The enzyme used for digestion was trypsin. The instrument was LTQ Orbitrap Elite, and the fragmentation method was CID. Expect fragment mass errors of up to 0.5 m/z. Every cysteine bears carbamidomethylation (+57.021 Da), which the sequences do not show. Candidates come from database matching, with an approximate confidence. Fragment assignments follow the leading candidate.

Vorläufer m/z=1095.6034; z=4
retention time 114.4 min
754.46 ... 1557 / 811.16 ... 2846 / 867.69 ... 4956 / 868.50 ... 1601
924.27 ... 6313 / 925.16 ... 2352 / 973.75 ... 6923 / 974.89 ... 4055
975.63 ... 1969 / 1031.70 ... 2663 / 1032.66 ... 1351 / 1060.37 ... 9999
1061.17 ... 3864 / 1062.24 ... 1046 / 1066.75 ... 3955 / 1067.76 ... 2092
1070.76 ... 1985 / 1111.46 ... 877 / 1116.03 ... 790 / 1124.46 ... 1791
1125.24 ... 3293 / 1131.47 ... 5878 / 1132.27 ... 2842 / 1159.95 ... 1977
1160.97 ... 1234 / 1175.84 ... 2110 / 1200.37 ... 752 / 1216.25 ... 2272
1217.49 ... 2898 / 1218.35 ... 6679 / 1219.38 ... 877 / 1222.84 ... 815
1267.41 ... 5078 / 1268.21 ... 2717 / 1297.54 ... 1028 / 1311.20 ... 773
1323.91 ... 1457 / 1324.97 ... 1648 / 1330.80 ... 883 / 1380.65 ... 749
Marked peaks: y9 = 1111.46 | y18^2 = 1031.70 | y19^2 = 1060.37 | y20^2 = 1124.46 | y21^2 = 1217.49 | y22^2 = 1267.41 | y23^2 = 1323.91 | y24^2 = 1380.65 | b16^2 = 867.69 | b18^2 = 973.75 | b20^2 = 1131.47 | b21^2 = 1159.95 | b22^2 = 1216.25 | b14^2 or b20^3 = 754.46 | b15^2 or b22^3 = 811.16 | b17^2 or b8-NH3 = 924.27 | b19^2 or y28^3 = 1066.75
Peptide call: ERAGHTCEAAVIVILILVWEGIPLSLADKLYSELTETLR 90%
Formula: C198H324N50O59S
Precursor error: +5.4 ppm
Share of listed intensity explained: 57%